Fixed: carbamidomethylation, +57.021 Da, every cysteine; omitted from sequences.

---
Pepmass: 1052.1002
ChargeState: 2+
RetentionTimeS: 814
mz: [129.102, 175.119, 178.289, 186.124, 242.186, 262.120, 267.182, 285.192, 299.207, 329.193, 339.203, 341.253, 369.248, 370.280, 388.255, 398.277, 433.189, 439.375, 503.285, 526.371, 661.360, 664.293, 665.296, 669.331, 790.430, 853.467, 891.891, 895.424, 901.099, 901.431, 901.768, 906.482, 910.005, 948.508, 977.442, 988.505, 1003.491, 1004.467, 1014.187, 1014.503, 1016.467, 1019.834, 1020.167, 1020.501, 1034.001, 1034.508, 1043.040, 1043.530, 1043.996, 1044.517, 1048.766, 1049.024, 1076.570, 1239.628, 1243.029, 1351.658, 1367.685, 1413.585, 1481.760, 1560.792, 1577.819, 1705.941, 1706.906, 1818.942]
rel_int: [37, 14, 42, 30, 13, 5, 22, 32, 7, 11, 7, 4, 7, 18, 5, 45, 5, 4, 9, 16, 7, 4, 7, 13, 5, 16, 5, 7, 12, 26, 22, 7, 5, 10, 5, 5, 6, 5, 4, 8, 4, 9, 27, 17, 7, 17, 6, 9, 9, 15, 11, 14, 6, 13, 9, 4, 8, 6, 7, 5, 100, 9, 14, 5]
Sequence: GKVIKPLQYQSTVASGTVAR (99%)
Monoisotopic mass: 2102.1848 Da; Mass error: +0.5 ppm; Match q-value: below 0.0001; Organism: Mus musculus; Neutral mass: 2102.186 Da; Order not fixed by the main ion series: G1-K2, P6-L7, S11-V13, A14-S15, G16-A19
Fragment matches:
ion	m/z
y15	1577.819
b4	398.277
b3	285.192
b2	186.124
b3-18	267.182
a4	370.280
y16(2+)	853.467
b5	526.371
y1	175.119
internal IK	242.186
y12	1239.628
y10	948.508
y5	503.285
y16	1705.941
y13	1367.685
internal PLQ	339.203
y7	661.360
y11	1076.570
y15-17	1560.792
y17(2+)	910.005
internal KVI	341.253

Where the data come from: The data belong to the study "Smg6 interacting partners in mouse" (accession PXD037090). This sample is of Mus musculus origin. The sample: material: chromatoid body from testis; genotype: Smg6 germ-cell conditional knockout (Ngn3-Cre); extract: DDX4 immunoprecipitation (chromatoid body isolation). Protein digestion was performed with trypsin. The peptide ions were fragmented by HCD; the mass spectrometer was LTQ Orbitrap Elite.